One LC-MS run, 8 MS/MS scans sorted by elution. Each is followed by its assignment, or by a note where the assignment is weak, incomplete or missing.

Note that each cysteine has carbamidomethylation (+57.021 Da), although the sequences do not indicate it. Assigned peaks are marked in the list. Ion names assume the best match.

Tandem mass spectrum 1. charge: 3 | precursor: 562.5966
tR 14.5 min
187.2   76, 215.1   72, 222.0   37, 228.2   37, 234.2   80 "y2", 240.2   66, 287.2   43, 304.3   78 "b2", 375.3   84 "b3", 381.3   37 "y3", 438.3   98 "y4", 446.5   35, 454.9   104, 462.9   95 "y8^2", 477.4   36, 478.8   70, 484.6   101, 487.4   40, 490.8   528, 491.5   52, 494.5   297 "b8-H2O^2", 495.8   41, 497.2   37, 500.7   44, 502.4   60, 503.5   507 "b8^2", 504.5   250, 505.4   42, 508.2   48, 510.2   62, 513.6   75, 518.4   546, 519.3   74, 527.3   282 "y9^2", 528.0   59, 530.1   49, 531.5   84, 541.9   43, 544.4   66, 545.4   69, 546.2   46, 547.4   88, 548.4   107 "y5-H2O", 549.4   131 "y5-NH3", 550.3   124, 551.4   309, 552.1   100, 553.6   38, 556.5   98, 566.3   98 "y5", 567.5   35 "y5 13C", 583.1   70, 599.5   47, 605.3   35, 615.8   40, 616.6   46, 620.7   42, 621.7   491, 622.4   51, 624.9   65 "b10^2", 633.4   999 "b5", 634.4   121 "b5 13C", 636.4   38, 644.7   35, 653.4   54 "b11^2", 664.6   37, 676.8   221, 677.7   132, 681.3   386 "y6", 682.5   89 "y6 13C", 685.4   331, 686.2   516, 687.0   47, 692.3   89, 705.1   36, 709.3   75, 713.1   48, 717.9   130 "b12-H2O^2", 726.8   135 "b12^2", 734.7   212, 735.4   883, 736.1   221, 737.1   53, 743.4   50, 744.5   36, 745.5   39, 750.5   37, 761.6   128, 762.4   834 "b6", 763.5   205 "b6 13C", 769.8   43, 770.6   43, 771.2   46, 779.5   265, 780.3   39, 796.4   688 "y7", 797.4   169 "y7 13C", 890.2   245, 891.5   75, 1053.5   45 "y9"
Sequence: FRAEEEKN[+0.9840]DQGFSK
Match probability: 0.99
Matched intensity: 41%

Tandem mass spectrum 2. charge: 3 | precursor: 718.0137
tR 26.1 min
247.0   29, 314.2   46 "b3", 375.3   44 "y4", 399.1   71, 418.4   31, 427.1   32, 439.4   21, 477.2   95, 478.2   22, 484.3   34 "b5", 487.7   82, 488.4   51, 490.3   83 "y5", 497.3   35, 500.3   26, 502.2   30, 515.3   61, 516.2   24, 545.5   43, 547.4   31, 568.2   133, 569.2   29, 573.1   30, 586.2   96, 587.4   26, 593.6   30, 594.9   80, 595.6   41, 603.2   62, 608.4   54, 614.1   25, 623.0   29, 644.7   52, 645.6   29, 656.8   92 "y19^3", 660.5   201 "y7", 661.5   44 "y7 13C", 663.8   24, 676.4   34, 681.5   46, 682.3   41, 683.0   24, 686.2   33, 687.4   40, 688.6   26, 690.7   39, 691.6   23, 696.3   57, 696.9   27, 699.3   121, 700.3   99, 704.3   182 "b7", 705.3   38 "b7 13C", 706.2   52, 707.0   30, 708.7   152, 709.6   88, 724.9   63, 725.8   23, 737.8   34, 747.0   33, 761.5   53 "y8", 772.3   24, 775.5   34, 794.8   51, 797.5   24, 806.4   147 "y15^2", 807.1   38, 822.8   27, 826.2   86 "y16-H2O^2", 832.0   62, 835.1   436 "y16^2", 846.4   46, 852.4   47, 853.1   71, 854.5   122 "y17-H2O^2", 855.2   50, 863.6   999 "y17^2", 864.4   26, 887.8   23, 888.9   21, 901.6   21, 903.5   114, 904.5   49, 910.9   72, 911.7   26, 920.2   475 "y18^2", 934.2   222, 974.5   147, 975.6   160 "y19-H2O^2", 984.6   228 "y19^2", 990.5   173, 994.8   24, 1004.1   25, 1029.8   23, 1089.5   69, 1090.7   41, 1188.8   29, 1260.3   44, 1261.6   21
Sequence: ALELGGYPEDKAM[+15.9949]TGIN[+0.9840]GGNK
Match probability: 0.85
Competing matches: ALELGGYPEDKAM[+15.9949]TGINGGN[+0.9840]K - 0.10
Positional isomers that this scan does not fully resolve.
Matched intensity: 45%

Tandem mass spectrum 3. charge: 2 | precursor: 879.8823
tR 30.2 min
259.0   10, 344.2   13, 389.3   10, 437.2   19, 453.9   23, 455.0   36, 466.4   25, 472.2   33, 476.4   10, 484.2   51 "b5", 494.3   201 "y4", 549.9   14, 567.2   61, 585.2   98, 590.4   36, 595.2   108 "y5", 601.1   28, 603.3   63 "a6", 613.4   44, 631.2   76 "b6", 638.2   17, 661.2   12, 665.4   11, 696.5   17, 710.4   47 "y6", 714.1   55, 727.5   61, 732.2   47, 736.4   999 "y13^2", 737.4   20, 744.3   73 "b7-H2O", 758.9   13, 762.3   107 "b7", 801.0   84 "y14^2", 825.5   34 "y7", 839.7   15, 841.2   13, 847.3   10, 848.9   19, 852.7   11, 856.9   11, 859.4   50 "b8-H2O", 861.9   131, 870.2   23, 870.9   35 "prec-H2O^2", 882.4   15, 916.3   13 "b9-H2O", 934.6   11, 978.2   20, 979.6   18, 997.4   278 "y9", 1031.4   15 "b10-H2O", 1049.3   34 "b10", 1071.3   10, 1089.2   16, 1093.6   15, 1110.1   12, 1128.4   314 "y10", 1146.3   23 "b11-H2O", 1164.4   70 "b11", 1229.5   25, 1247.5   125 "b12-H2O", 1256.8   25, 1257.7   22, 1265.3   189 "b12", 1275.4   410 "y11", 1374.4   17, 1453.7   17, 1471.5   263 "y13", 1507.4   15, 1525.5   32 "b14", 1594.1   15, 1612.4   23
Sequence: GTEPVFMDGDDTPYSK
Match probability: 0.99
Matched intensity: 75%

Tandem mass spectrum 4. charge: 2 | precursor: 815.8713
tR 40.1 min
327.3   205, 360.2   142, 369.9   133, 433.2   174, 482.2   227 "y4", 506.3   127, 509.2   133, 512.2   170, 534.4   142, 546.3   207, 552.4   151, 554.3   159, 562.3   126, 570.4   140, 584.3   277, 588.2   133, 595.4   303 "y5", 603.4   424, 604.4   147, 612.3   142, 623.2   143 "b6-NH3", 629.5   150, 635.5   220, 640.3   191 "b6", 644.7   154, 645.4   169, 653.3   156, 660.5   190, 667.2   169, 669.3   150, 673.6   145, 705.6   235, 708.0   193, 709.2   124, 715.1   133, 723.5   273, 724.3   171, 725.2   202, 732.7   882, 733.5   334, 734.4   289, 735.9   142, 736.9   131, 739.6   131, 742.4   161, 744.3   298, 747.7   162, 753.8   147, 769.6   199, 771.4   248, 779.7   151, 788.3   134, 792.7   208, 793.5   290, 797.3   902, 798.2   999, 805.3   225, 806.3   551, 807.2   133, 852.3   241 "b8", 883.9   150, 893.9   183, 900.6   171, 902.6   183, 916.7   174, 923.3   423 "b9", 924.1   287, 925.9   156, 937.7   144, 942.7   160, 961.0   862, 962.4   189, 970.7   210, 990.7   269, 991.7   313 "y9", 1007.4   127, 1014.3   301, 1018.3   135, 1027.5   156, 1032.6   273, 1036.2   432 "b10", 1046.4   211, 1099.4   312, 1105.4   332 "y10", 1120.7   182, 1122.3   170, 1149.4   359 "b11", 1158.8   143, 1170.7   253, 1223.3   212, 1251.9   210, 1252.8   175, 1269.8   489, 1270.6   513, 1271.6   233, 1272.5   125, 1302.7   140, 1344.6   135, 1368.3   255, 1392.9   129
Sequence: FGASYNPDALIDQGY
Match probability: 0.70

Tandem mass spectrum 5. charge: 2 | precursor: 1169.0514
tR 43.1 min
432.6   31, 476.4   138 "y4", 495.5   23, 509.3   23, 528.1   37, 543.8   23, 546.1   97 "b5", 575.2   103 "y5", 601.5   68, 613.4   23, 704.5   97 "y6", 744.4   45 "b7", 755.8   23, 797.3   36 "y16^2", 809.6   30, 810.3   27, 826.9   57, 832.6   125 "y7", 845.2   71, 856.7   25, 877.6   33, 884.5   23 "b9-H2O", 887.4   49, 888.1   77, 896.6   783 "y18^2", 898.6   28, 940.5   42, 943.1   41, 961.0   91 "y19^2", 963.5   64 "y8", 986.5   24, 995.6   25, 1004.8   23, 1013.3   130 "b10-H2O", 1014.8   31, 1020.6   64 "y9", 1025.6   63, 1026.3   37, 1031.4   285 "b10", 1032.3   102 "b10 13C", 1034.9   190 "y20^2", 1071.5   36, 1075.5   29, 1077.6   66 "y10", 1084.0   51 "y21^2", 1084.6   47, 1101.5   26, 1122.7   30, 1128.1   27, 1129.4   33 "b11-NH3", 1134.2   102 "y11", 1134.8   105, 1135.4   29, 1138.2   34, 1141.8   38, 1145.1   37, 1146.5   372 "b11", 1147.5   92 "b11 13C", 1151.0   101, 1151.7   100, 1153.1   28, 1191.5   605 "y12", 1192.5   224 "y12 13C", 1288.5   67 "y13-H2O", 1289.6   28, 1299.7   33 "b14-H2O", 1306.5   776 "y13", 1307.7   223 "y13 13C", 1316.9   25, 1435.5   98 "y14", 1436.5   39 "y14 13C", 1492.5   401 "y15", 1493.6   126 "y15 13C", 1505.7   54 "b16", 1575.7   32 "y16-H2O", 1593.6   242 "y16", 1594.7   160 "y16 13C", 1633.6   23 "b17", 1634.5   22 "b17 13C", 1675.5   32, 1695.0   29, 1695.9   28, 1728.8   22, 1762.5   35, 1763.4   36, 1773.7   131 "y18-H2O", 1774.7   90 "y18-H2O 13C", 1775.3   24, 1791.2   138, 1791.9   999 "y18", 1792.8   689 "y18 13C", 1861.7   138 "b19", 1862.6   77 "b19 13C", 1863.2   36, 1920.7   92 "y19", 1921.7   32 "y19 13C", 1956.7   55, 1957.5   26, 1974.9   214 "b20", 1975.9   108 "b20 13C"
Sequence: IGVFEPTTGEN[+0.9840]GGGGMQEVLGMR
Match probability: 0.99
Matched intensity: 81%

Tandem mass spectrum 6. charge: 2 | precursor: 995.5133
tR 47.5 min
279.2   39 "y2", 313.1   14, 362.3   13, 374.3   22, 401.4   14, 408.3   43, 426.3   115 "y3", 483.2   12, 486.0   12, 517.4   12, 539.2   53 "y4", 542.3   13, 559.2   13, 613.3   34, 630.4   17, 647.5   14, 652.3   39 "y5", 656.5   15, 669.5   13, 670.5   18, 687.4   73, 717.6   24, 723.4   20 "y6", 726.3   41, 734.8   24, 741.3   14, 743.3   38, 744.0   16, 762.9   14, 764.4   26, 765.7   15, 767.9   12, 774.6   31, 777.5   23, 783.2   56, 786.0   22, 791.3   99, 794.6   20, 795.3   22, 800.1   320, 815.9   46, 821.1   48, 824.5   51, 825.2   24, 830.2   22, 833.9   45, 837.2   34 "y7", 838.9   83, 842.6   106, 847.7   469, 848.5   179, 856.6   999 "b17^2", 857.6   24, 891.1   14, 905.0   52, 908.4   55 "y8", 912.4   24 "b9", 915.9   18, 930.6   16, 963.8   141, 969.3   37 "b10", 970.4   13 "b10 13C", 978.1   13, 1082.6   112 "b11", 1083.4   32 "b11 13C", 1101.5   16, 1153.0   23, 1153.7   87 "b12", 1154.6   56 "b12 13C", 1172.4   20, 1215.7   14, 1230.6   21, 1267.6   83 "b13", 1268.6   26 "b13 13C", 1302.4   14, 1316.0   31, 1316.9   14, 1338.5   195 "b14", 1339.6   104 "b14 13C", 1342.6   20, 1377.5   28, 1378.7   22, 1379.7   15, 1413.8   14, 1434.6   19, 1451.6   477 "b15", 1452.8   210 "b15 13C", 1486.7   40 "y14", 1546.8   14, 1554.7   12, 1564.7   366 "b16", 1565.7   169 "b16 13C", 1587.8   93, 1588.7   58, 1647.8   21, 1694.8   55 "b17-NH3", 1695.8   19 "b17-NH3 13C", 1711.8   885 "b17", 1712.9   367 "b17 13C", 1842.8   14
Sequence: IGGEFGITHGLANAILM[+15.9949]PY
Match probability: 0.99
Matched intensity: 61%

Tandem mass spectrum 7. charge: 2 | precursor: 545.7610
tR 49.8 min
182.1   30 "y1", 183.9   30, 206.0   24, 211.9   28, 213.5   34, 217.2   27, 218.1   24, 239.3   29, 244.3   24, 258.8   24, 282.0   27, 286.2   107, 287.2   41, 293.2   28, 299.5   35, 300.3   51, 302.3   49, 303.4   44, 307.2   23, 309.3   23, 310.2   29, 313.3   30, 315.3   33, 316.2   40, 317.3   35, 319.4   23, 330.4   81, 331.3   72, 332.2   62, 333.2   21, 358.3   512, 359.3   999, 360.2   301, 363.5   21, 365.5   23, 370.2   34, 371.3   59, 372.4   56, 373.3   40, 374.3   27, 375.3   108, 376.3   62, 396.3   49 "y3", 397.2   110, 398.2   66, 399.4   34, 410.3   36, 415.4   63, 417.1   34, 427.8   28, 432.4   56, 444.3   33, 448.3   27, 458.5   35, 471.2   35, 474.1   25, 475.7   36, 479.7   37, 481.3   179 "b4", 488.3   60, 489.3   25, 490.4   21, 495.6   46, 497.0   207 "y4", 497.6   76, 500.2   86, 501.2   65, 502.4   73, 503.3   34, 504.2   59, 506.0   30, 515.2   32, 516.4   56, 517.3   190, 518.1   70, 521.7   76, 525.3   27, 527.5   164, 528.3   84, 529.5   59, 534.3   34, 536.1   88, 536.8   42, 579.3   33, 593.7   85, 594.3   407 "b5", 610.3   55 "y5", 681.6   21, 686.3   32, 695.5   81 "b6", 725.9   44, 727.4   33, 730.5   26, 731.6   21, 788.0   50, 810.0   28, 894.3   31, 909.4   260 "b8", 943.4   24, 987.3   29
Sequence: GFFEITDVY
Match probability: 0.40

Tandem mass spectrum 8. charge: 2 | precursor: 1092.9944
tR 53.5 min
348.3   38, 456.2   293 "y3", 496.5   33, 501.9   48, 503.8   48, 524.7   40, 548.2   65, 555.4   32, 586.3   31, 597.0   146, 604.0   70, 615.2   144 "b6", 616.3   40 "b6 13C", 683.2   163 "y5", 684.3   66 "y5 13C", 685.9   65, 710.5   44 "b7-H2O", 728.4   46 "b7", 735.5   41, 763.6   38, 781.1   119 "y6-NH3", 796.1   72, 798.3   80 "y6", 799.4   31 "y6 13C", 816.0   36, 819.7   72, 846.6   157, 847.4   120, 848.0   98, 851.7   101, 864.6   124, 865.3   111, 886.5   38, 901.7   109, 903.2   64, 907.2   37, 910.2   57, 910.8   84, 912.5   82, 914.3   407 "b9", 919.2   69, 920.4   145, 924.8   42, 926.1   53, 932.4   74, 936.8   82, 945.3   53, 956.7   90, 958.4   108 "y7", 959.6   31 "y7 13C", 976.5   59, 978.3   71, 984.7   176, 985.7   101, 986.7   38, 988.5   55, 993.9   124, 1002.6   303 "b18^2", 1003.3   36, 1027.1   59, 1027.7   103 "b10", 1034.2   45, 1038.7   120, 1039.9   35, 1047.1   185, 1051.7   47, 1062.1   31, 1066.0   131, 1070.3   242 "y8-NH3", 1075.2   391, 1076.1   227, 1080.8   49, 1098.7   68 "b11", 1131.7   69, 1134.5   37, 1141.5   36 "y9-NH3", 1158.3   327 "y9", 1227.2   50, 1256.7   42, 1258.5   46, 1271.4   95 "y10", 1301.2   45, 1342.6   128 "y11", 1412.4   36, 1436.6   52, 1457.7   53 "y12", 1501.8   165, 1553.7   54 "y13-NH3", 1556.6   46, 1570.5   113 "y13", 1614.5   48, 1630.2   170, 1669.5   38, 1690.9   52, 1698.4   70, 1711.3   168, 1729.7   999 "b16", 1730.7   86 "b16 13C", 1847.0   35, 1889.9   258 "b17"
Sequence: DLTDAVIDAIAECDKVCNY
Match probability: 0.99
Matched intensity: 43%

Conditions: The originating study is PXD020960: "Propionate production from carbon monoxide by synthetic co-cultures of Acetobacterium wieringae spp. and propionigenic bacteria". Species listed for the study: Acetobacterium wieringae and Anaerotignum neopropionicum DSM 3847. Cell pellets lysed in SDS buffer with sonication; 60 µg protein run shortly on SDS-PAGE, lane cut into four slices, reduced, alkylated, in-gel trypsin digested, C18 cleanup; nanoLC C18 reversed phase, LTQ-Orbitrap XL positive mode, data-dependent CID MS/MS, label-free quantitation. Recorded for this sample: strain: Acetobacterium wieringae strain JM + Anaerotignum neopropionicum DSM 3847; material: cell pellet; treatment: carbon monoxide with 20 mM acetate; medium: basal medium with 1 mM formate, 0.1 g/L yeast extract, 20 mM acetate, CO/N2/CO2 (50:30:20) headspace; time: day 15; extract: SDS lysate, in-gel trypsin digest; fraction: gel slice 2. Proteolysis: trypsin. Fragmentation technique: CID. Expect fragment mass errors of up to 0.5 m/z.